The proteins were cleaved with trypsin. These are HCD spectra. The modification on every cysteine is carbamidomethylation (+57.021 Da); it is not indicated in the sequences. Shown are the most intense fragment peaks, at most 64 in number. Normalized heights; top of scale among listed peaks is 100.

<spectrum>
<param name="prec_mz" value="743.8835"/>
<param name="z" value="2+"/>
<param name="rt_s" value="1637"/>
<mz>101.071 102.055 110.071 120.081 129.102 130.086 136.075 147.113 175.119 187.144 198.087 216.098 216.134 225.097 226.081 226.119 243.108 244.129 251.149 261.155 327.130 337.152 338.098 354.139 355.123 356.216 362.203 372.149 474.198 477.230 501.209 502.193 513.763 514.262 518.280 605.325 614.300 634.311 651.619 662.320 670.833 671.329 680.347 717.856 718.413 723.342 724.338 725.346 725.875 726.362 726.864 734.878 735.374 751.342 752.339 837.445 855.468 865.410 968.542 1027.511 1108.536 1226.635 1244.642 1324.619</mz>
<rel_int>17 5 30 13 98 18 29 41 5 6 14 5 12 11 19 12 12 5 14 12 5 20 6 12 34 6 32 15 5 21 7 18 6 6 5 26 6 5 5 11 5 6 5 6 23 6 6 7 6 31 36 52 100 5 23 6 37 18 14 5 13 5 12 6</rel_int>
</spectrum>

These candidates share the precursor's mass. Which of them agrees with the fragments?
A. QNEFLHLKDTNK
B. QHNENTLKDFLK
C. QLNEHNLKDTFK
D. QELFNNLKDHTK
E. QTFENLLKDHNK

A, namely QNEFLHLKDTNK. The counts of b and y ions that match are 10 for A, 3 for B, 2 for C, 3 for D and 4 for E.

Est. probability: 0.99
Labelled peaks: 101.071 a1, 102.055 immonium E, 110.071 immonium H, 120.081 immonium F, 129.102 y1-H2O, 130.086 y1-NH3, 147.113 y1, 198.087 internal TN-H2O, 216.098 internal TN, 225.097 b2-H2O, 226.081 b2-NH3, 243.108 b2, 244.129 y2-NH3, 251.149 internal LH, 261.155 y2, 354.139 b3-H2O, 355.123 b3-NH3, 362.203 y3, 372.149 b3, 477.230 y4, 501.209 b4-H2O, 502.193 b4-NH3, 605.325 y5, 662.320 b11-NH3^2+, 670.833 b11^2+, 671.329 b11^2+ isotope, 718.413 y6, 734.878 parent-H2O^2+, 735.374 parent-NH3^2+, 752.339 b6-NH3, 855.468 y7, 1108.536 b9-NH3